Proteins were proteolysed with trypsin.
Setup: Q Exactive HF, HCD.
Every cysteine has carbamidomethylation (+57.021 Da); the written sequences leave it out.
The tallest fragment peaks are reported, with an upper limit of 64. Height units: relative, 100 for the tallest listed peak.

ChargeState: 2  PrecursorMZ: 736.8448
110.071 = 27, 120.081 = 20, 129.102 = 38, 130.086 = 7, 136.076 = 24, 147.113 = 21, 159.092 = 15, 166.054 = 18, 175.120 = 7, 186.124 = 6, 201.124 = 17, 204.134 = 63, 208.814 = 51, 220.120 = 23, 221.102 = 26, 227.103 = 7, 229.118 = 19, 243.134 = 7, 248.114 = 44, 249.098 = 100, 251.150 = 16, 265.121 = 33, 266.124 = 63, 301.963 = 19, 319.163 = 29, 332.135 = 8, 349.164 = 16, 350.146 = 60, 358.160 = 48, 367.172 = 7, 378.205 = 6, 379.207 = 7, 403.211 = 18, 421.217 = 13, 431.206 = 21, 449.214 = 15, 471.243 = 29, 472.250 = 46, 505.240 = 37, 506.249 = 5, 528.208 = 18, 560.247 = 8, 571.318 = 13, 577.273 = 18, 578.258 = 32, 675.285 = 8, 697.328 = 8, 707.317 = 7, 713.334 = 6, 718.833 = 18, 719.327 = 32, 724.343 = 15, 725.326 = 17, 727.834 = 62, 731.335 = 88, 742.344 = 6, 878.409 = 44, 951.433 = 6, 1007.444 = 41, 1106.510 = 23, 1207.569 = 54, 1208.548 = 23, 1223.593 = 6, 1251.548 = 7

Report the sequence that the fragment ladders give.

Precursor record: m/z 736.8448 | charge 2+ | neutral mass 1471.675 Da.

y ladder as read from the C-terminus, with water plus a proton (19.018) as the base:
y1 147.113: +128.095 = K
y2 204.134: +57.021 = G
y3 319.163: +115.029 = D
y4 505.240: +186.077 = W
y6 731.335: +226.095 = perhaps E + P (order unknown)
y7 878.409: +147.074 = F
y8 1007.444: +129.035 = E
y9 1106.510: +99.066 = V
y10 1207.569: +101.059 = T
Mass difference, last y ion to MH+: 265.11 = perhaps H + Q (order unknown)

b series, N-terminal residue first, counted from a proton (1.007):
b2 266.124: +265.117 = perhaps H + Q (order unknown)
b3 367.172: +101.048 = T
b ion 742.344: +375.172 = a stretch that the mass alone does not identify

From these steps alone: (265.117 Da)TVEF(226.095 Da)WDGK.

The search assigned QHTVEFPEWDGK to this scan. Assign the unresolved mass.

QH weighs 265.117, for the gap of 265.117.
PE weighs 226.095, for the gap of 226.095.
Whole peptide: calculated 1471.673 Da, measured 1471.675.

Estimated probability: 0.99
Fragment assignments: Imm-H = 110.071; Imm-F = 120.081; y1-H2O = 129.102; y1-NH3 = 130.086; y1 = 147.113; Imm-W = 159.092; y2-H2O = 186.124; int TV = 201.124; y2 = 204.134; int PE = 227.103; int VE = 229.118; b2-H2O = 248.114; b2-NH3 = 249.098; b2 = 266.124; y3 = 319.163; b3-H2O = 349.164; b3-NH3 = 350.146; b3 = 367.172; b4-NH3 = 449.214; y4 = 505.240; int PEWD = 528.208; int FPEW = 560.247; b5-H2O = 577.273; b5-NH3 = 578.258; b6-H2O = 724.343; b6-NH3 = 725.326; p-H2O²⁺ = 727.834; y6 = 731.335; b6 = 742.344; y7 = 878.409; y8 = 1007.444; y9 = 1106.510; y10 = 1207.569; b10-H2O = 1251.548